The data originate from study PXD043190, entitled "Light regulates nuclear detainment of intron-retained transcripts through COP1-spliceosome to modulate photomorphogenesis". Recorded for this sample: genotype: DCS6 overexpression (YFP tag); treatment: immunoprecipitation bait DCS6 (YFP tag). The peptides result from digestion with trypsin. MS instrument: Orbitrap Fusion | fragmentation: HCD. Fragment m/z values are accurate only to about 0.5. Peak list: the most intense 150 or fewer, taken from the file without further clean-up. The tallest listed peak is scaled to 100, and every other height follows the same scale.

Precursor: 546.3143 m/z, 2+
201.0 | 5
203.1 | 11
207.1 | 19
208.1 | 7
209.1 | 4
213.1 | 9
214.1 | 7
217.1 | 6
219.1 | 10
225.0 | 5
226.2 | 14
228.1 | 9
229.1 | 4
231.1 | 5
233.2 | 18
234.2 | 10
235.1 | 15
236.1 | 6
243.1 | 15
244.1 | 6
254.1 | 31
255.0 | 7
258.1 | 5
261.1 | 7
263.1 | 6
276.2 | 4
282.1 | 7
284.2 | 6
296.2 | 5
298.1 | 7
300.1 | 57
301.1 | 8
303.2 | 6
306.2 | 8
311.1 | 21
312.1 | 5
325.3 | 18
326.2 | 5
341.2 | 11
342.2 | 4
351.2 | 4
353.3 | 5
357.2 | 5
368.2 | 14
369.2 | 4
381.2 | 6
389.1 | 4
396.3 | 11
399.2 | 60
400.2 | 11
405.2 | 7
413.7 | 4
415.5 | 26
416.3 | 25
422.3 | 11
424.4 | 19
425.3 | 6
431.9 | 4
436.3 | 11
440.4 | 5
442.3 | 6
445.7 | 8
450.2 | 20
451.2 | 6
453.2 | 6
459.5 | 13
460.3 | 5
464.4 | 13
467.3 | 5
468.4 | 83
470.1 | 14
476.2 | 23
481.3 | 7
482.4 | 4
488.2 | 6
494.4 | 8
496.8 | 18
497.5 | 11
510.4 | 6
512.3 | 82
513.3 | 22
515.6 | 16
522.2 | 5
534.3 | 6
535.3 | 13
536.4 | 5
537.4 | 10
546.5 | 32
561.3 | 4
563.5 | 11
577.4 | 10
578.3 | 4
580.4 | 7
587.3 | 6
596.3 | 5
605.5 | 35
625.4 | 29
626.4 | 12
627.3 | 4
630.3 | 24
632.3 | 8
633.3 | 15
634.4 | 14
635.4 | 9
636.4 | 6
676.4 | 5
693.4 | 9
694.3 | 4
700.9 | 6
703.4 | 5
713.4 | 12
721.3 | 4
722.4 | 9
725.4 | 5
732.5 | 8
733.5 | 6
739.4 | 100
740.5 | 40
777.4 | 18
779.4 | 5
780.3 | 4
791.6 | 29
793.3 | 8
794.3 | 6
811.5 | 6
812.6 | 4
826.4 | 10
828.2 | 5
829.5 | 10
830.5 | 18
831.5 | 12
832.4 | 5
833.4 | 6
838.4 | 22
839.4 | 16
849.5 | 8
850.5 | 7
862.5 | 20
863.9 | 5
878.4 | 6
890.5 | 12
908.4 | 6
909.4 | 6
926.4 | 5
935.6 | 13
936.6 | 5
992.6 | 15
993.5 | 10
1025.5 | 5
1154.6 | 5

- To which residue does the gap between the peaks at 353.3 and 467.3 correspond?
  A residue mass of 114.0, that of asparagine (N), matches the observed gap of 114.0.

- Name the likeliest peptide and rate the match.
  VGPVNIIVGSH
Certainty: 0.99

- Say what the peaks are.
  226.2: a3 | 243.1: y2 | 254.1: b3 | 282.1: y3-H2O | 300.1: y3 | 325.3: a4 | 353.3: b4 | 381.2: y4-H2O | 399.2: y4 | 400.2: y4 M+1 | 450.2: b5-NH3 | 451.2: b5-NH3 M+1 | 467.3: b5 | 468.4: y9^2+ | 494.4: y5-H2O | 496.8: y10^2+ | 512.3: y5 | 513.3: y5 M+1 | 537.4: precursor-H2O^2+ | 580.4: b6 | 625.4: y6 | 626.4: y6 M+1 | 676.4: b7-NH3 | 693.4: b7 | 694.3: b7 M+1 | 722.4: y7-NH3 | 739.4: y7 | 740.5: y7 M+1 | 838.4: y8 | 849.5: b9 | 935.6: y9 | 992.6: y10 | 993.5: y10 M+1

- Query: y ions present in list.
  y2, y3, y4, y5, y6, y7, y8, y9 and y10.

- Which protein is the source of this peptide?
  Myosin-17 (XI-K, F4K5J1), residues 2 to 12; it is shared, with other genes numbering 3.